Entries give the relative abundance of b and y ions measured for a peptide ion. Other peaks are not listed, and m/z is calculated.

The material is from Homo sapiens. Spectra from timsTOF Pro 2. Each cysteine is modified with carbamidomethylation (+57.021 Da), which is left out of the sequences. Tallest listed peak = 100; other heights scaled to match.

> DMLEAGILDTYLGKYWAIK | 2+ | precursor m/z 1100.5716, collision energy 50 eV
260.20	53	y2
360.16	46	b3
489.20	46	b4
517.31	100	y4
617.26	32	b6
680.38	54	y5
730.34	29	b7
865.49	49	y7
978.58	13	y8
1141.64	33	y9
1242.69	53	y10
1357.72	29	y11
1470.80	16	y12
1583.88	14	y13
1640.90	27	y14

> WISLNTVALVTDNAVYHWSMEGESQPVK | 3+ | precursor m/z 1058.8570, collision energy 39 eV
300.17	91	b2
387.20	48	b3
500.29	76	b4
558.32	35	y5
614.33	70	b5
744.39	15	y7
789.36	58	y13^2
838.89	92	y14^2
885.48	18	b8
931.43	77	y16^2
949.49	32	b17^2
988.94	65	y17^2
1039.47	32	y18^2
1042.53	68	b18^2
1089.00	94	y19^2
1091.50	30	y10
1097.64	15	b10
1181.06	86	y21^2
1230.60	38	y22^2
1281.12	42	y23^2
1338.14	61	y24^2
1352.64	36	b24^2
1394.68	73	y25^2
1438.20	100	y26^2
1494.74	91	y27^2
1577.71	32	y13
1597.86	45	b15
1676.77	52	y14

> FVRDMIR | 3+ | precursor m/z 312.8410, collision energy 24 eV
345.69	30	y5^2
395.22	77	y6^2
403.25	100	b3
419.24	77	y3
518.27	65	b4
534.27	57	y4

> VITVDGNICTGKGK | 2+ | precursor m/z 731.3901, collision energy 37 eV
314.21	52	b3
332.23	45	y3
389.25	43	y4
490.30	17	y5
528.30	38	b5
650.33	100	y6
763.41	78	y7
877.46	35	y8
934.48	88	y9
1049.50	43	y10
1148.57	20	y11
1249.62	35	y12

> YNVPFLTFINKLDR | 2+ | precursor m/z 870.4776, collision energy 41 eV
278.11	90	b2
377.18	100	b3
403.23	35	y3
474.23	65	b4
531.32	31	y4
645.37	49	y5
734.39	73	b6
758.45	14	y6
905.52	54	y7
1006.57	42	y8
1119.65	14	y9
1266.72	17	y10
1363.77	68	y11

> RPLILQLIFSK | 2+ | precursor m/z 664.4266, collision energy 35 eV
234.14	100	y2
381.21	71	y3
480.33	98	b4
494.30	32	y4
593.41	70	b5
607.38	26	y5
721.47	27	b6
834.56	48	b7
848.52	12	y7
947.64	70	b8
1094.71	26	b9
1171.74	14	y10
1181.74	27	b10

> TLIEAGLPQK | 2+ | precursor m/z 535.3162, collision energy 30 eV
215.14	19	b2
275.17	7	y2
328.22	7	b3
372.22	67	y3
457.27	34	b4
485.31	46	y4
542.33	28	y5
585.32	35	b6
613.37	75	y6
698.41	15	b7
742.41	100	y7
855.49	96	y8
968.58	33	y9

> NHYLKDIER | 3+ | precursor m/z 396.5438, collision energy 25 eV
252.11	46	b2
415.17	62	b3
417.25	100	y3
468.76	15	y7^2
528.26	51	b4
532.27	73	y4
660.37	56	y5
773.45	44	y6
936.51	22	y7

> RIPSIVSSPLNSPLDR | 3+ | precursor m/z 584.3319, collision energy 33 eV
403.23	9	y3
454.28	59	b4
456.25	34	y8^2
500.28	100	y4
567.36	80	b5
587.31	57	y5
666.43	50	b6
701.36	53	y6
753.46	42	b7
814.44	76	y7
840.49	43	b8
911.49	54	y8
998.53	56	y9
1050.63	10	b10
1085.56	21	y10
1164.67	36	b11
1184.63	9	y11

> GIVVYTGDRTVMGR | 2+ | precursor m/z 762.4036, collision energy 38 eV
270.18	83	b3
363.18	81	y3
369.25	22	b4
462.25	46	y4
563.30	50	y5
633.36	83	b6
719.40	61	y6
961.51	20	b9
992.49	100	y9
1155.56	41	y10
1254.63	72	y11
1349.69	43	b13
1353.69	54	y12

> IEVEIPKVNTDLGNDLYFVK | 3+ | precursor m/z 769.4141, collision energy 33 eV
243.13	32	b2
342.20	80	b3
471.24	100	b4
584.33	64	b5
784.42	45	y6
809.48	31	b7
861.96	18	y15^2
898.47	41	y7
908.55	20	b8
955.49	46	y8
983.02	30	y17^2
1032.55	61	y18^2
1068.57	53	y9
1097.08	53	y19^2
1238.66	91	b11
1284.65	14	y11
1398.69	30	y12
1497.76	45	y13

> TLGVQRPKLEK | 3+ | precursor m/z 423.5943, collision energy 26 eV
276.16	14	y2
389.24	8	y3
440.77	29	b8^2
449.78	27	y7^2
499.29	17	b5
499.31	62	y8^2
517.33	6	y4
527.82	100	y9^2
584.36	44	y10^2
614.39	26	y5
752.44	23	b7
770.49	15	y6
880.54	36	b8
898.55	6	y7
993.62	30	b9

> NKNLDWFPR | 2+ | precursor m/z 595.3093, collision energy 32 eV
243.15	22	b2
272.17	5	y2
357.19	12	b3
419.24	14	y3
470.27	9	b4
585.30	10	b5
605.32	100	y4
720.35	27	y5
833.43	40	y6
947.47	24	y7

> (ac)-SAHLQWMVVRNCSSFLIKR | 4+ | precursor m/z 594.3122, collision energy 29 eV
303.21	23	y2
338.15	68	b3
382.24	61	y6^2
416.30	100	y3
451.23	23	b4
529.38	9	y4
579.29	55	b5
640.85	21	y10^2
676.45	30	y5
690.38	75	y11^2
739.92	17	y12^2
762.86	9	b12^2
763.48	17	y6
765.37	10	b6
805.44	23	y13^2
806.38	16	b13^2
849.90	29	b14^2
896.41	26	b7
898.48	8	y14^2
962.51	40	y15^2
979.97	21	b16^2
1094.55	26	b9